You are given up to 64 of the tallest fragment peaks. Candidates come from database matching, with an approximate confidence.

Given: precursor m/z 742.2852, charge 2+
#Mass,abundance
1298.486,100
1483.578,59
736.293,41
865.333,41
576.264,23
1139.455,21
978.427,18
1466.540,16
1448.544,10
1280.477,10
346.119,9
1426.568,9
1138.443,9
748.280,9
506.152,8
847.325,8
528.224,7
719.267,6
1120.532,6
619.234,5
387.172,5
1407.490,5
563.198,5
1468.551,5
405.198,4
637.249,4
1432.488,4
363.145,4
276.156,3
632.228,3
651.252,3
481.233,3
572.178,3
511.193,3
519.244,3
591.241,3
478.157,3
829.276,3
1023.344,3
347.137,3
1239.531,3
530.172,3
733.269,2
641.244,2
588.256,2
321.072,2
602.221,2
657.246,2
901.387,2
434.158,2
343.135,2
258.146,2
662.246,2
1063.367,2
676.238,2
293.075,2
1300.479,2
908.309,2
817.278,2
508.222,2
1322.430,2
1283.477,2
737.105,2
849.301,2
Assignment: GQC(cam)C(cam)LEC(cam)GNEEK (99%)
Precursor mass error: +1.4 ppm | Intensity explained: 61% | Precursor neutral mass: 1482.556 Da | Order not fixed by the main ion series: E11-K12
Fragment annotation: {"y2-H2O": 258.146, "y2": 276.156, "internal C(cam)C(cam)-CO": 293.075, "internal C(cam)C(cam)": 321.072, "b3": 346.119, "y3": 405.198, "a4": 478.157, "b4": 506.152, "y4": 519.244, "internal C(cam)C(cam)LE": 563.198, "y5": 576.264, "a5": 591.241, "b5": 619.234, "y6-NH3": 719.267, "precursor-H2O++": 733.269, "y6": 736.293, "b6": 748.280, "y7-H2O": 847.325, "y7": 865.333, "b7": 908.309, "y8": 978.427, "y9": 1138.443, "y10-H2O": 1280.477, "y10": 1298.486, "y11": 1426.568}

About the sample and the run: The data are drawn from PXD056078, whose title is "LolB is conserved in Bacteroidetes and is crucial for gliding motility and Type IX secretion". The sample originates from Flavobacterium johnsoniae. The digestion used trypsin. These spectra were measured on timsTOF Pro.